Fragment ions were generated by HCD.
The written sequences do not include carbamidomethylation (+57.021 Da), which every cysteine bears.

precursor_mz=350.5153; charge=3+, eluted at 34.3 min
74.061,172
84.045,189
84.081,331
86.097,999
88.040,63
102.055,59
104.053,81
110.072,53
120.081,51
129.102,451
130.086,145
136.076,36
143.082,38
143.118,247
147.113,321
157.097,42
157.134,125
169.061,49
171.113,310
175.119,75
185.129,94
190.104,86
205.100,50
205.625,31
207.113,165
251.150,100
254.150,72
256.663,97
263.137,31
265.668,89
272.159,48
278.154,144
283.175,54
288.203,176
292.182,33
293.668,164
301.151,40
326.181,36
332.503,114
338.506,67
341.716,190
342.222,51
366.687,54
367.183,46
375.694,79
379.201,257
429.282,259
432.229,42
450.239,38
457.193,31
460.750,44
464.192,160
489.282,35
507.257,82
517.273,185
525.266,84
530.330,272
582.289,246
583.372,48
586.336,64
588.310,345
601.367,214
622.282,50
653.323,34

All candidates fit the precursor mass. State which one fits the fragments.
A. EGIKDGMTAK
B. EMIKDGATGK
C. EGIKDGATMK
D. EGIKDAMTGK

Answer: C (EGIKDGATMK). The matched b and y ions number 8 for A, 3 for B, 11 for C and 7 for D.

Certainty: 99%
Annotation: {"y1^2": 74.061, "Imm-E-18": 84.045, "Imm-K-17": 84.081, "Imm-L/I": 86.097, "Imm-D": 88.040, "a1": 102.055, "Imm-M": 104.053, "y1-18": 129.102, "y1-17": 130.086, "y1": 147.113, "b2-18": 169.061, "y3^2": 190.104, "b4-18^2": 205.625, "b5-18^2": 263.137, "a3": 272.159, "y2": 278.154, "int KDG": 301.151, "y7-18^2": 366.687, "y7-17^2": 367.183, "y7^2": 375.694, "y3": 379.201, "y8^2": 432.229, "y4": 450.239, "y9^2": 460.750, "y5": 507.257, "b5-18": 525.266, "b6-18": 582.289, "y6": 622.282, "b7-18": 653.323}